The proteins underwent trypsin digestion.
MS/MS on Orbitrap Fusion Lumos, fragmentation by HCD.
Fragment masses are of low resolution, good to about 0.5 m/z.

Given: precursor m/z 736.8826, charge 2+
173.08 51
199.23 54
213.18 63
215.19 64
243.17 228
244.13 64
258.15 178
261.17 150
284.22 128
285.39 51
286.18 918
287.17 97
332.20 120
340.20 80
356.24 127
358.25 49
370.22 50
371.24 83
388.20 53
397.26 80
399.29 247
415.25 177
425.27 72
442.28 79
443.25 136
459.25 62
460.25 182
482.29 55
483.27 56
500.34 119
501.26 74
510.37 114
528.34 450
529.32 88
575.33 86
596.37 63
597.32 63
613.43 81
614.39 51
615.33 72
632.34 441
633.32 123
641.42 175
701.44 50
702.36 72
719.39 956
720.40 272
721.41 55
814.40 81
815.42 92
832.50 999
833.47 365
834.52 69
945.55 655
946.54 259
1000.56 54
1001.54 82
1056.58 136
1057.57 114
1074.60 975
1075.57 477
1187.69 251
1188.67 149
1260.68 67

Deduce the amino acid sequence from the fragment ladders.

Precursor record: m/z 736.8826 | charge 2+ | neutral mass 1471.751 Da.

The y-ion series, read from the C-terminus, with a start of 19.018 (water plus a proton):
y2 261.17: +242.15 = a gap that fits E + L/I, or K/Q + N (order open)
y3 332.20: +71.03 = A
y4 460.25: +128.05 = K/Q
y5 575.33: +115.08 = D
y6 632.34: +57.01 = G
y7 719.39: +87.05 = S
y8 832.50: +113.11 = L/I
y9 945.55: +113.05 = L/I
y10 1074.60: +129.05 = E
y11 1187.69: +113.09 = L/I
Beyond the last y ion, up to the whole peptide (MH+): 285.07 = a gap that fits E + R, or V + W (order open)

Reading the b ions from the N-terminus, with a proton (1.007) as the start:
b2 173.08: +172.07 = a gap that fits A + T, or D + G (order open)
b3 286.18: +113.10 = L/I
b4 399.29: +113.11 = L/I
b5 528.34: +129.05 = E
b6 641.42: +113.08 = L/I

From these steps alone: [172.07 Da]LLELLSGD(K/Q)A[242.15 Da]. Any L could be I.

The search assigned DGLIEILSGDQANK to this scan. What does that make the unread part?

Gap 172.07 -> DG (172.048)
Gap 242.15 -> NK (242.138)
Peptide mass: 1471.752 Da (calculated).

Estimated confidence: almost certain
Fragment annotation:
mz,ion
173.08,b(2)
243.17,y(2)-H2O
258.15,a(3)
261.17,y(2)
286.18,b(3)
332.20,y(3)
371.24,a(4)
399.29,b(4)
442.28,y(4)-H2O
443.25,y(4)-NH3
460.25,y(4)
500.34,a(5)
510.37,b(5)-H2O
528.34,b(5)
529.32,b(5) 13C
575.33,y(5)
613.43,a(6)
615.33,y(6)-NH3
632.34,y(6)
633.32,y(6) 13C
641.42,b(6)
701.44,y(7)-H2O
702.36,y(7)-NH3
719.39,y(7)
720.40,y(7) 13C
814.40,y(8)-H2O
815.42,y(8)-NH3
832.50,y(8)
833.47,y(8) 13C
945.55,y(9)
946.54,y(9) 13C
1056.58,y(10)-H2O
1074.60,y(10)
1075.57,y(10) 13C
1187.69,y(11)
1188.67,y(11) 13C